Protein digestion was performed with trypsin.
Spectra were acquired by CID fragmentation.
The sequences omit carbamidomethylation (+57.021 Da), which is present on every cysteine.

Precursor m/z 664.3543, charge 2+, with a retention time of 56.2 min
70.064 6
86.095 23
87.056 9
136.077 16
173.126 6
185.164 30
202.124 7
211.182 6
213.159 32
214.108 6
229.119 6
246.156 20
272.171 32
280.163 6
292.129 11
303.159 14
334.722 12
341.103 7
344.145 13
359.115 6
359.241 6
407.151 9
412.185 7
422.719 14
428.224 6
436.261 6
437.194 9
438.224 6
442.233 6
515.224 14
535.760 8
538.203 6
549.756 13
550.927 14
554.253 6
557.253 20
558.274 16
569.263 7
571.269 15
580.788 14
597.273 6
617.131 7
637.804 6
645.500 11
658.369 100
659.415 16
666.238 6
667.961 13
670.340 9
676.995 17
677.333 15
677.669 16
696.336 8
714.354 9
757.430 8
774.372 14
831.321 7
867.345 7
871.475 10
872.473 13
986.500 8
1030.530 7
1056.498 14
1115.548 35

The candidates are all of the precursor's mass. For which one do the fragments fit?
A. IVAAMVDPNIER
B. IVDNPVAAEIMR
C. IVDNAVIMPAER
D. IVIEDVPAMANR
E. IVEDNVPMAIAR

Option: E; peptide: IVEDNVPMAIAR. Counting the matched b and y ions gives 3 for A, 4 for B, 4 for C, 3 for D and 11 for E.

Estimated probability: 0.99
Interpreted peaks: 246.156 [y2], 359.241 [y3], 658.369 [y6], 757.430 [y7], 871.475 [y8], 986.500 [y9], 1115.548 [y10], 558.274 [y10++], 213.159 [b2], 571.269 [b5], 670.340 [b6], 549.756 [y10-NH3++], 554.253 [b5-NH3], 185.164 [a2], 229.119 [VE internal], 344.145 [VED internal], 70.064 [imm P], 86.095 [imm L/I], 87.056 [imm N]